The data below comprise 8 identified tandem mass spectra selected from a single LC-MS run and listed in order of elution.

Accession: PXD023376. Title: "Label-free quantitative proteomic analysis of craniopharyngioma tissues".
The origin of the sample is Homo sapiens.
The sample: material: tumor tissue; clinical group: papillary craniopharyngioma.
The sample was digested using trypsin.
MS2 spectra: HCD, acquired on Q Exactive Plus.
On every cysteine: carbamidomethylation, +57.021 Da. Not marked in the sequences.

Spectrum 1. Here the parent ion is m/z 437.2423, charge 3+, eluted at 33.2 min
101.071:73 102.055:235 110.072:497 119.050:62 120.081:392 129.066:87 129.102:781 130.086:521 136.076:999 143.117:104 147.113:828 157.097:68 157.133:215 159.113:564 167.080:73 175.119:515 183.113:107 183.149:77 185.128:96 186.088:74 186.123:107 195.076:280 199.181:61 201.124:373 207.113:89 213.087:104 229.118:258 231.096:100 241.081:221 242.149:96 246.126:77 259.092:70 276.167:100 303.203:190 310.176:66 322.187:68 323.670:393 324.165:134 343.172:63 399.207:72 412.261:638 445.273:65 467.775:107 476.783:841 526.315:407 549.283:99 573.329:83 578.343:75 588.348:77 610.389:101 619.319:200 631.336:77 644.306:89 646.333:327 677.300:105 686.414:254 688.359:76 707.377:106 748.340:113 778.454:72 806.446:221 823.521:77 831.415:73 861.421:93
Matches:
* EEVEGRPPIGVK (0.99)
Molecular formula: C57H96N16O19; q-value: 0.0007
Peak assignments:
102.055: a1
129.102: y1-H2O
130.086: y1-NH3
147.113: y1
231.096: a2
241.081: b2-H2O
259.092: b2
303.203: y3
343.172: int EGR
412.261: y8(2+)
467.775: y9-H2O(2+)
476.783: y9(2+)
526.315: y10(2+)
610.389: y6
823.521: y8

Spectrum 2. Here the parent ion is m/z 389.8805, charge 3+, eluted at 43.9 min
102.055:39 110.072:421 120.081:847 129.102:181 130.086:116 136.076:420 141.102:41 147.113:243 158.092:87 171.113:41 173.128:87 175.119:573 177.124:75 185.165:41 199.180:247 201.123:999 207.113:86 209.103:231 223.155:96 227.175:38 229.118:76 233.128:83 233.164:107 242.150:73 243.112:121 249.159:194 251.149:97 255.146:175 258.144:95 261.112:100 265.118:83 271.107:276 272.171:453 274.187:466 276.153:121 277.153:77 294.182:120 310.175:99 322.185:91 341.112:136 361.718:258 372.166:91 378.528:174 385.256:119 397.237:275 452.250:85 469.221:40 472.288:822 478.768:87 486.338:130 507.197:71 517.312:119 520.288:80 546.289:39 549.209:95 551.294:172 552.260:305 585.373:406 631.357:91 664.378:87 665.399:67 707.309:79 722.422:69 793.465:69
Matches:
* NPYAHISIPR (0.99)
Molecular formula: C53H82N16O14; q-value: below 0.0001
Peak assignments:
110.072: imm(H)
136.076: imm(Y)
158.092: y1-NH3
175.119: y1
255.146: y2-NH3
272.171: y2
322.185: int AHI
361.718: y6(2+)
372.166: int YAH
385.256: y3
397.237: y7(2+)
469.221: int PYAH
472.288: y4
478.768: y8(2+)
585.373: y5
793.465: y7

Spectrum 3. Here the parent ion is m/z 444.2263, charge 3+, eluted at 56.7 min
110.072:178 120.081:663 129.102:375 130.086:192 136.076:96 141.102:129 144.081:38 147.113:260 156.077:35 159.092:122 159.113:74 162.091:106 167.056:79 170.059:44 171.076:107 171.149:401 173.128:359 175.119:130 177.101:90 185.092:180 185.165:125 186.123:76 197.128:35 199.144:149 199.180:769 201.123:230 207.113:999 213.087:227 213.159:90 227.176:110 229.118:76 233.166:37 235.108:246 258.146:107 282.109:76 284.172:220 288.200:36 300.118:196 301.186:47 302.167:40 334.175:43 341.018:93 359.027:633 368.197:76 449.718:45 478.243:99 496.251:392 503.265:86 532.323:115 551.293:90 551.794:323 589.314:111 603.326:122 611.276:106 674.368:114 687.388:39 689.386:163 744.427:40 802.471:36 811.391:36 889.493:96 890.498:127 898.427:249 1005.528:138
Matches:
* SFVVSSLDPDHK (0.99)
Molecular formula: C59H91N15O20; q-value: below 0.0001
Peak assignments:
110.072: imm(H)
120.081: imm(F)
129.102: y1-H2O
130.086: y1-NH3
147.113: y1
207.113: a2
235.108: b2
284.172: y2
334.175: b3
449.718: y8(2+)
478.243: y4-H2O
496.251: y4
611.276: y5
811.391: y7
898.427: y8

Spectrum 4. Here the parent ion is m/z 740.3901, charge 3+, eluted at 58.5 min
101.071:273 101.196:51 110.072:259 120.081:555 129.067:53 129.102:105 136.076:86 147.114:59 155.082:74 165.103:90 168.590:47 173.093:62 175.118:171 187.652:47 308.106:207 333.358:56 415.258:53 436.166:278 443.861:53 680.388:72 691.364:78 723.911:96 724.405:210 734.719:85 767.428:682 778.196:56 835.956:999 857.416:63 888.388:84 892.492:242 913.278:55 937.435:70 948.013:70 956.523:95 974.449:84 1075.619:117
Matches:
* FCQLHSSGARPPAPAVPGLTR (0.90)
Molecular formula: C97H155N31O27S; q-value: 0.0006
Peak assignments:
101.071: imm(Q)
110.072: imm(H)
120.081: imm(F)
129.067: int GA
155.082: int PG
175.118: y1
308.106: b2
436.166: b3
680.388: y14(2+)
691.364: y20(3+)
723.911: y15(2+)
734.719: prec-NH3(3+)
767.428: y16(2+)
835.956: y17(2+)
892.492: y18(2+)
948.013: y19-NH3(2+)
956.523: y19(2+)
1075.619: y11

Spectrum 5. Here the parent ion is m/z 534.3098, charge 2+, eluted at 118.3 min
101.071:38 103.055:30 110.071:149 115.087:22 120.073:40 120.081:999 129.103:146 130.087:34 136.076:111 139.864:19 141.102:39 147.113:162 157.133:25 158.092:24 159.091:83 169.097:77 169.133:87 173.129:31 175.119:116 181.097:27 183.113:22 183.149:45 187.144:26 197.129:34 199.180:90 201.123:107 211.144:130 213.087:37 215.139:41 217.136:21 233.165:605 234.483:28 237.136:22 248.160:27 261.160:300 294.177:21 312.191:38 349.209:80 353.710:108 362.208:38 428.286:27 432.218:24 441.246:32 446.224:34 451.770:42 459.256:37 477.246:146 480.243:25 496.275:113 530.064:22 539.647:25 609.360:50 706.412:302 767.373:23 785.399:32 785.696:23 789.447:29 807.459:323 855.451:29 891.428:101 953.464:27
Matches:
* FLTPLFTTK (0.99)
Molecular formula: C53H82N10O13; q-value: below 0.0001
Peak assignments:
120.081: imm(F)
129.103: y1-H2O
130.087: y1-NH3
147.113: y1
183.149: int PL-CO
187.144: int LT-CO
197.129: int LT-H2O
211.144: int PL
215.139: int LT
233.165: a2
248.160: y2
261.160: b2
312.191: int LTP
349.209: y3
353.710: y6(2+)
362.208: b3
441.246: b4-H2O
451.770: y8-H2O(2+)
459.256: b4
496.275: y4
609.360: y5
706.412: y6
789.447: y7-H2O
807.459: y7

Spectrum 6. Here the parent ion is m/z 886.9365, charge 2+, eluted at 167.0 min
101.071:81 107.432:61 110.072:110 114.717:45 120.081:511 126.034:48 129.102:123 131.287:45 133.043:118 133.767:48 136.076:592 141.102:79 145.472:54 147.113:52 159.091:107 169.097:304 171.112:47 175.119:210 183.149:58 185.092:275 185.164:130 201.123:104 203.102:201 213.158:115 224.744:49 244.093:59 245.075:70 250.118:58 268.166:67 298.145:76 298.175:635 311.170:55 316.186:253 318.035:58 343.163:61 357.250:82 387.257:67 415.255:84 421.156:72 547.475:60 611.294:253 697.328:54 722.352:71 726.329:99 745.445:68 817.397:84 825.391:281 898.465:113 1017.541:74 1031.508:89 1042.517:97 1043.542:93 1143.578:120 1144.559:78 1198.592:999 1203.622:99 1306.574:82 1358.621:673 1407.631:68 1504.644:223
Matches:
* TTLVCPYLVDTGMFR (0.99)
Molecular formula: C79H125N19O23S2; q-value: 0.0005
Peak assignments:
120.081: imm(F)
133.043: imm(C(cam))
136.076: imm(Y)
175.119: y1
185.092: b2-H2O
185.164: int LV-CO
203.102: b2
213.158: int LV
298.175: b3-H2O
316.186: b3
387.257: a4
415.255: b4
421.156: int CPY
611.294: y5
726.329: y6
817.397: b7-H2O
825.391: y7
1144.559: b10-H2O
1198.592: y10
1358.621: y11

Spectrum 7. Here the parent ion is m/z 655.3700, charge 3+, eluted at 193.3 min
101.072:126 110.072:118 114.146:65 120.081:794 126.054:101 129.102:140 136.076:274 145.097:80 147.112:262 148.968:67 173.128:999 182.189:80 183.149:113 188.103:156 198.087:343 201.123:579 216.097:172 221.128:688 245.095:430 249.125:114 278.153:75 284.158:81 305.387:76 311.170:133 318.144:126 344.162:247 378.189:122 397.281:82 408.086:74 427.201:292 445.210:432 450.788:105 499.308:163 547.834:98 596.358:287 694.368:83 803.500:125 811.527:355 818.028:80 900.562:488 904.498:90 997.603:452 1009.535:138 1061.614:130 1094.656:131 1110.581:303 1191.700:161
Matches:
* NTIPM[+15.9949]VTPPPPPVFSLLK (0.90)
Molecular formula: C93H150N20O24S; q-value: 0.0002
Peak assignments:
120.081: imm(F)
129.102: y1-H2O
147.112: y1
188.103: a2
198.087: b2-H2O
216.097: b2
311.170: b3-H2O
344.162: int PM[+15.9949]V
445.210: int PM[+15.9949]VT
450.788: y8(2+)
499.308: y9(2+)
547.834: y10(2+)
596.358: y11(2+)
803.500: y7
900.562: y8
997.603: y9
1094.656: y10
1191.700: y11

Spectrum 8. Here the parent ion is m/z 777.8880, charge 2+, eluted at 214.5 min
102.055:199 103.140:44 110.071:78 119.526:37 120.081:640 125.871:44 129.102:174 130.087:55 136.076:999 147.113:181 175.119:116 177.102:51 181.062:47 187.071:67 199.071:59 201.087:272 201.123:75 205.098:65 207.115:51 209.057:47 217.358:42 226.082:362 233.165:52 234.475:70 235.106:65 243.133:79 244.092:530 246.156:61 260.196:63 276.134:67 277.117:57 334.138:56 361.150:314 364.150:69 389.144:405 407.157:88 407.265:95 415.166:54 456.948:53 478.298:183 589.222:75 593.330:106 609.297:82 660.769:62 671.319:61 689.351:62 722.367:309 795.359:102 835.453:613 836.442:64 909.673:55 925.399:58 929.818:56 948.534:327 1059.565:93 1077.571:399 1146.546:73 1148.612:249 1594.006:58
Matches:
* ENYAELLEDAFLK (0.99)
Molecular formula: C71H107N15O24; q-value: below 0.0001
Peak assignments:
102.055: a1
120.081: imm(F)
129.102: y1-H2O
130.087: y1-NH3
136.076: imm(Y)
147.113: y1
187.071: int DA
201.087: int AE
226.082: b2-H2O
235.106: int YA
243.133: int EL
244.092: b2
260.196: y2
334.138: int DAF
364.150: int YAE
389.144: b3-H2O
407.157: b3
407.265: y3
478.298: y4
589.222: b5-H2O
593.330: y5
722.367: y6
835.453: y7
948.534: y8
1059.565: y9-H2O
1077.571: y9
1148.612: y10